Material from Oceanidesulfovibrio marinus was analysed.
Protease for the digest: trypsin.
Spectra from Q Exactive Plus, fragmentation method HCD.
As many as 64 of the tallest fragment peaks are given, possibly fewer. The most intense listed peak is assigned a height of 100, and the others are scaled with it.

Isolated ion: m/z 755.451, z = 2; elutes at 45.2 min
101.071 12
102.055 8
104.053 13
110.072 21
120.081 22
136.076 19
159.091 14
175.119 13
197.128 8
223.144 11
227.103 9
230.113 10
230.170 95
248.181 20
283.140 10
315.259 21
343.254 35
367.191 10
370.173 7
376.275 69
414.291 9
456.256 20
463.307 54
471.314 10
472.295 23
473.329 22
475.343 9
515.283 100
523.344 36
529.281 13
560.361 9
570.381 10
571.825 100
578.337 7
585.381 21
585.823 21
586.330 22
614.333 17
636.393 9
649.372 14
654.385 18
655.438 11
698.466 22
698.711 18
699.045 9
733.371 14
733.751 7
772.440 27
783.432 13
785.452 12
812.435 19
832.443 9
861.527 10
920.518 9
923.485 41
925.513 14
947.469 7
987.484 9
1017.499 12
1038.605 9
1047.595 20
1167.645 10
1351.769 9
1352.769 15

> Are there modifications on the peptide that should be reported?
Yes, specifically a TMT 6/10/11-plex tag on the N-terminus and a TMT 6/10/11-plex tag on K9.

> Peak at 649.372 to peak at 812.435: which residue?
The gap amounts to 163.063; the matching residue is tyrosine (Y) at residue mass 163.063.

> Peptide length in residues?
9 residues.

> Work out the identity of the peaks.
* 376.275 = y1 +K[+229.1629]
* 463.307 = y2 +S
* 578.337 = y3 +D
* 649.372 = y4 +A
* 812.435 = y5 +Y
* 925.513 = y6 +L
* 1038.605 = y7 +L
* 1167.645 = y8 +E
* 343.254 = b1 +[+229.1629]-I
* 472.295 = b2 +E
* 585.381 = b3 +L
* 698.466 = b4 +L
* 861.527 = b5 +Y
* 1047.595 = b7 +AD
* 315.259 = a1
* 102.055 = immonium E
* 136.076 = immonium Y
* 230.170 = cleaved tag

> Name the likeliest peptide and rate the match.
[+229.1629]-IELLYADSK[+229.1629] (99%)

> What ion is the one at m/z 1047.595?
Ion b7 is the peak at m/z 1047.595: the first 7 residues (IELLYAD), charge 1+.

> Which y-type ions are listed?
y1, y2, y3, y4, y5, y6, y7 and y8.

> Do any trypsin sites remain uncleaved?
No missed sites.